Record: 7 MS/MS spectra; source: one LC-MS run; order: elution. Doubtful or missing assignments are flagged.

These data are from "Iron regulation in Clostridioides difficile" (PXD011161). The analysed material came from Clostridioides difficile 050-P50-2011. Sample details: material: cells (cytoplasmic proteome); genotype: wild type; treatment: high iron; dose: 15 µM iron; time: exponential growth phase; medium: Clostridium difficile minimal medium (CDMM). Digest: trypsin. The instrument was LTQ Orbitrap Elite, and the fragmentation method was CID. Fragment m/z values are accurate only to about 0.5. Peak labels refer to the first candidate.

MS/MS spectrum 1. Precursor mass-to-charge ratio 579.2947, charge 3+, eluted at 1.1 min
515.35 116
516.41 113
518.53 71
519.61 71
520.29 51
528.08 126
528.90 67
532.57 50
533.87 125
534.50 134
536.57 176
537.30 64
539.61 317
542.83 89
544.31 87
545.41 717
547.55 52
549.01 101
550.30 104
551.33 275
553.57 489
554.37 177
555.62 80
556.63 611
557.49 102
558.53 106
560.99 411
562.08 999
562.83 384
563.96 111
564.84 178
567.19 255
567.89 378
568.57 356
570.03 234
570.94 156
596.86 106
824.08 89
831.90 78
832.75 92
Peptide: unassigned

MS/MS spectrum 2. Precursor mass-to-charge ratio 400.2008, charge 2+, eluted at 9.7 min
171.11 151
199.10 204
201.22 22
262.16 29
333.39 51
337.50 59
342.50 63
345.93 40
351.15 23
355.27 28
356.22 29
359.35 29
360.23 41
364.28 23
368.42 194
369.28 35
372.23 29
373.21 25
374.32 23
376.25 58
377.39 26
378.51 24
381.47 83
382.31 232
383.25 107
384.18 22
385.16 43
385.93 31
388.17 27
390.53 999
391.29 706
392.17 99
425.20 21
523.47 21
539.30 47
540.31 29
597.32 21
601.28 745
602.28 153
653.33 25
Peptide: unidentified

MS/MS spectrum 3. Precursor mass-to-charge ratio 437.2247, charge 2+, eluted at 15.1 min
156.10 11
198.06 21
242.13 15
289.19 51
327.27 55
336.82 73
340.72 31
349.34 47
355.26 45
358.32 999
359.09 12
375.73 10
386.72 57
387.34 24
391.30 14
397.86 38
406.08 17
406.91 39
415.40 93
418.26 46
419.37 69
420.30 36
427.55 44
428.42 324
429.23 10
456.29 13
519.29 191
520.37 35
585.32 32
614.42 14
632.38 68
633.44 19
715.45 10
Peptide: no peptide assigned

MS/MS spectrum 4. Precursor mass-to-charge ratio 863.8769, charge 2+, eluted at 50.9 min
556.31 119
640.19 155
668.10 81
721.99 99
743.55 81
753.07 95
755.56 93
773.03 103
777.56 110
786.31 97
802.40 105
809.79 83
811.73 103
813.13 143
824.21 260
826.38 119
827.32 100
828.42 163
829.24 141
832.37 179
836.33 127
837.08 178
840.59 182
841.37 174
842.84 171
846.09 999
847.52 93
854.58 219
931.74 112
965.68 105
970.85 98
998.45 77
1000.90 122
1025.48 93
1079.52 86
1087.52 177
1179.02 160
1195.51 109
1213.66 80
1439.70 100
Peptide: not identified

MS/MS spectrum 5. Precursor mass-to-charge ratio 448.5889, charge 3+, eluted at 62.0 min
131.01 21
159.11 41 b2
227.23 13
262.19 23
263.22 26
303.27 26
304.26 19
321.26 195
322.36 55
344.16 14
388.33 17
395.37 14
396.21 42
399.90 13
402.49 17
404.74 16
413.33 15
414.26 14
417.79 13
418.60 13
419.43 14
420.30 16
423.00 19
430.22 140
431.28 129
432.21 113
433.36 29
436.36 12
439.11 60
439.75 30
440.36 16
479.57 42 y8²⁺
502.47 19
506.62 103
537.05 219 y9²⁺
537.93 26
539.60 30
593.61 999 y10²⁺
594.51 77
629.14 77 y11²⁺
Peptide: SAIDILREEGIK, probability 75%

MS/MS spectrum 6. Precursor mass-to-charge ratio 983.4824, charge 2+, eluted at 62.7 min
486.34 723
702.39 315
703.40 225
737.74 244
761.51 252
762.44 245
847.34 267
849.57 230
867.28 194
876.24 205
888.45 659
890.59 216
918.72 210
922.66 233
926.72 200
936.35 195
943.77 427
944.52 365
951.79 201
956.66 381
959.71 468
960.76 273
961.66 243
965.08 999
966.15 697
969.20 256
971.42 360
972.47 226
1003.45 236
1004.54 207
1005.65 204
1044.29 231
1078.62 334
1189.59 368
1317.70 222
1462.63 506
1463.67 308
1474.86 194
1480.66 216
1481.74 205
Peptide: no reliable match

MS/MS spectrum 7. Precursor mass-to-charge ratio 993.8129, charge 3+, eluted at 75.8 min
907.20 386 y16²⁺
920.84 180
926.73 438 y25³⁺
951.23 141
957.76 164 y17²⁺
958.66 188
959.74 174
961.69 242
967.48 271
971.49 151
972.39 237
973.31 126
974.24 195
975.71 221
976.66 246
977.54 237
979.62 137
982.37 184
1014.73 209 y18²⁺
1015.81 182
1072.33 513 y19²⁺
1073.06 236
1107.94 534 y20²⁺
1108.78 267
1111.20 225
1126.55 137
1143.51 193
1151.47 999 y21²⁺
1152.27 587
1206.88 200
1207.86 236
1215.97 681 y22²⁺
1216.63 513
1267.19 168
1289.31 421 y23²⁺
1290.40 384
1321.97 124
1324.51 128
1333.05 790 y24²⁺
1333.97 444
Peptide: TTISFESADNTGLTDDM(ox)SIFLKPFNAK, probability 90%
Modifications: oxidation on M17
Chemical formula: C131H203N31O46S
Mass error: -1.7 ppm
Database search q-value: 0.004